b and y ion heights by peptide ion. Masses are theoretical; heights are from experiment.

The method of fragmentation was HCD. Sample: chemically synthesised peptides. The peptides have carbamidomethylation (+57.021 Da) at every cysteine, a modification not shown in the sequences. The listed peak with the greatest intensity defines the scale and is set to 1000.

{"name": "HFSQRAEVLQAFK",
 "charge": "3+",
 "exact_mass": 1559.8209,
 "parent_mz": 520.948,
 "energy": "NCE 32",
 "peak_mz": [147.113, 285.135, 294.181, 328.667, 365.218, 428.707, 478.241, 493.277, 534.783, 595.338, 598.812, 606.361, 634.331, 638.854, 705.429, 712.388, 856.406, 955.474, 1068.558],
 "intensity": [417, 396, 312, 42, 167, 208, 396, 42, 479, 21, 1000, 62, 583, 625, 21, 958, 62, 125, 125],
 "ann": ["y1+", "b2+", "y2+", "b5++", "y3+", "b7++", "b8++", "y4+", "b9++", "y10++", "b10++", "y5+", "b11++", "y11++", "y6+", "y12++", "b7+", "b8+", "b9+"]}

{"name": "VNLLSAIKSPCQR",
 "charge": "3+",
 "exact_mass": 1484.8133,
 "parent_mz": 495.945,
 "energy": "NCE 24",
 "peak_mz": [214.119, 280.634, 324.150, 327.203, 388.198, 440.287, 444.740, 480.258, 523.774, 560.261, 580.316, 636.858, 647.293, 693.880, 775.388, 888.472, 959.509, 1046.541],
 "intensity": [420, 10, 20, 200, 50, 20, 60, 120, 1000, 110, 650, 940, 170, 660, 90, 20, 10, 20],
 "ann": ["b2+", "y4++", "y5++", "b3+", "y6++", "b4+", "y7++", "y8++", "y9++", "y4+", "y10++", "y11++", "y5+", "y12++", "y6+", "y7+", "y8+", "y9+"]}

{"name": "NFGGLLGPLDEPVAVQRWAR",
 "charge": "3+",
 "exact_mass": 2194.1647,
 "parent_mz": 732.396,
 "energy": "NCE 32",
 "peak_mz": [175.119, 262.119, 319.140, 376.162, 432.235, 489.246, 541.815, 602.330, 606.336, 663.849, 720.391, 768.918, 797.428, 853.970, 869.488, 910.513, 939.023, 967.534, 1082.622],
 "intensity": [50, 200, 50, 130, 10, 70, 150, 20, 370, 60, 20, 340, 1000, 560, 20, 90, 130, 470, 30],
 "ann": ["y1+", "b2+", "b3+", "b4+", "y3+", "b5+", "y9++", "b6+", "y10++", "y11++", "y12++", "y13++", "y14++", "y15++", "b9+", "y16++", "y17++", "y18++", "y9+"]}

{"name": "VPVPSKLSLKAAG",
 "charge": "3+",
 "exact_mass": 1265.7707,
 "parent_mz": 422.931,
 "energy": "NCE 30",
 "peak_mz": [147.076, 197.128, 218.114, 296.197, 346.208, 394.255, 437.771, 459.293, 486.298, 535.832, 546.325, 584.358, 608.377, 659.409, 787.504, 874.536, 971.588],
 "intensity": [20, 290, 20, 20, 40, 40, 50, 30, 1000, 100, 110, 60, 20, 60, 30, 30, 100],
 "ann": ["y2+", "b2+", "y3+", "b3+", "y4+", "y8++", "y9++", "y5+", "y10++", "y11++", "y6+", "y12++", "b6+", "y7+", "y8+", "y9+", "y10+"]}

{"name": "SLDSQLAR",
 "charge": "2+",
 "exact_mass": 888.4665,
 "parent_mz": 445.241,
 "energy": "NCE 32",
 "peak_mz": [175.119, 201.123, 246.156, 316.150, 359.240, 487.299, 574.331, 689.358, 802.442],
 "intensity": [200, 290, 60, 60, 90, 60, 400, 1000, 20],
 "ann": ["y1+", "b2+", "y2+", "b3+", "y3+", "y4+", "y5+", "y6+", "y7+"]}

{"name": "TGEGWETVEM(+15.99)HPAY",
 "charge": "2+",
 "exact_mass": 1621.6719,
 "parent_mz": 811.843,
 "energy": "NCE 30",
 "peak_mz": [159.076, 288.119, 345.140, 350.171, 487.230, 531.220, 634.265, 660.262, 763.308, 862.376, 963.424, 1092.467, 1278.546, 1335.567],
 "intensity": [600, 270, 340, 490, 430, 400, 290, 220, 490, 490, 1000, 840, 240, 330],
 "ann": ["b2+", "b3+", "b4+", "y3+", "y4+", "b5+", "y5+", "b6+", "y6+", "y7+", "y8+", "y9+", "y10+", "y11+"]}

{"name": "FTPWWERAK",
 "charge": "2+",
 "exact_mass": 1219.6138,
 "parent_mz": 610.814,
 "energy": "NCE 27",
 "peak_mz": [249.123, 374.251, 438.230, 486.756, 503.294, 537.280, 689.373, 875.452, 972.505],
 "intensity": [80, 10, 10, 1000, 20, 60, 90, 40, 180],
 "ann": ["b2+", "y3+", "y6++", "y7++", "y4+", "y8++", "y5+", "y6+", "y7+"]}

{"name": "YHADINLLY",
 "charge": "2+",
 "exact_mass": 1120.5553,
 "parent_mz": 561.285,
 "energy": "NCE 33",
 "peak_mz": [182.081, 295.165, 301.130, 357.664, 372.167, 414.206, 487.194, 600.278, 714.321, 827.405, 940.489],
 "intensity": [300, 120, 120, 80, 60, 40, 120, 190, 1000, 820, 70],
 "ann": ["y1+", "y2+", "b2+", "b6++", "b3+", "b7++", "b4+", "b5+", "b6+", "b7+", "b8+"]}

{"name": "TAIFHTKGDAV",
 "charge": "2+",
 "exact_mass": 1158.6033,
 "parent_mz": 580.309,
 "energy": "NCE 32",
 "peak_mz": [118.086, 173.092, 189.123, 286.176, 361.172, 364.190, 433.245, 437.725, 486.251, 489.267, 494.267, 521.769, 529.785, 570.303, 590.314, 671.351, 727.373, 874.442, 971.495, 987.526, 1042.532, 1058.563],
 "intensity": [150, 980, 160, 470, 20, 390, 40, 470, 180, 440, 300, 100, 130, 130, 680, 80, 1000, 880, 130, 230, 70, 20],
 "ann": ["y1+", "b2+", "y2+", "b3+", "y4+", "y7++", "b4+", "y8++", "b9++", "y5+", "y9++", "b10++", "y10++", "b5+", "y6+", "b6+", "y7+", "y8+", "b9+", "y9+", "b10+", "y10+"]}

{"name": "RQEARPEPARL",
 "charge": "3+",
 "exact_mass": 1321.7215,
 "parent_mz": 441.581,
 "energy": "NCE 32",
 "peak_mz": [132.102, 285.167, 321.178, 341.698, 414.210, 434.225, 455.267, 456.293, 482.752, 485.247, 518.270, 519.788, 583.817, 585.336, 596.321, 641.348, 682.388],
 "intensity": [87, 174, 739, 87, 870, 696, 826, 1000, 43, 261, 435, 130, 348, 87, 87, 43, 826],
 "ann": ["y1+", "b2+", "b5++", "y6++", "b3+", "b7++", "y8++", "y4+", "b8++", "b4+", "b9++", "y9++", "y10++", "y5+", "b10++", "b5+", "y6+"]}

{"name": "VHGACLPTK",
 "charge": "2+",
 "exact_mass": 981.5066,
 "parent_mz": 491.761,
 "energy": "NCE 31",
 "peak_mz": [147.113, 237.135, 248.160, 294.156, 345.213, 365.193, 442.226, 458.297, 525.224, 618.328, 638.308, 689.365, 746.387, 883.445],
 "intensity": [90, 510, 40, 50, 330, 10, 1000, 40, 30, 40, 100, 60, 880, 40],
 "ann": ["y1+", "b2+", "y2+", "b3+", "y3+", "b4+", "y8++", "y4+", "b5+", "y5+", "b6+", "y6+", "y7+", "y8+"]}

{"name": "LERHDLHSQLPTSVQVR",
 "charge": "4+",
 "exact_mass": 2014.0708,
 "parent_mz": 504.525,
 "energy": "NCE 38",
 "peak_mz": [175.119, 243.134, 274.187, 326.164, 372.856, 382.706, 399.235, 402.246, 451.236, 494.752, 501.314, 536.294, 558.781, 588.346, 615.323, 651.321, 689.394, 764.405, 786.447, 901.464, 988.496, 1229.639],
 "intensity": [870, 50, 340, 100, 80, 50, 70, 770, 360, 390, 350, 120, 1000, 670, 420, 670, 330, 440, 250, 80, 60, 80],
 "ann": ["y1+", "b2+", "y2+", "b5++", "b9+++", "b6++", "b3+", "y3+", "b7++", "b8++", "y4+", "b4+", "b9++", "y5+", "b10++", "b5+", "y6+", "b6+", "y7+", "b7+", "b8+", "b10+"]}

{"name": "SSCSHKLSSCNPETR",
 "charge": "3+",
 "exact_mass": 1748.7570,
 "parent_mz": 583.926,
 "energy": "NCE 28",
 "peak_mz": [175.071, 175.119, 251.635, 276.167, 308.656, 335.102, 344.148, 388.671, 400.690, 405.209, 422.134, 432.187, 444.206, 475.703, 487.722, 502.262, 532.245, 567.737, 596.293, 624.758, 664.822, 673.285, 687.288, 708.338, 737.806, 776.336, 788.354, 800.372, 831.870, 863.368, 887.404, 950.400, 974.436, 1063.484, 1134.467, 1191.579, 1248.510],
 "intensity": [170, 50, 260, 350, 30, 40, 20, 60, 100, 50, 10, 30, 90, 30, 50, 1000, 30, 170, 190, 290, 260, 30, 70, 410, 140, 120, 430, 60, 50, 110, 30, 130, 20, 60, 20, 20, 30],
 "ann": ["b2+", "y1+", "y4++", "y2+", "y5++", "b3+", "b6++", "y6++", "b7++", "y3+", "b4+", "y7++", "b8++", "y8++", "b9++", "y4+", "y9++", "b10++", "y10++", "b11++", "y11++", "b12++", "b6+", "y12++", "b13++", "y6+", "y13++", "b7+", "y14++", "y7+", "b8+", "y8+", "b9+", "y9+", "b10+", "y10+", "b11+"]}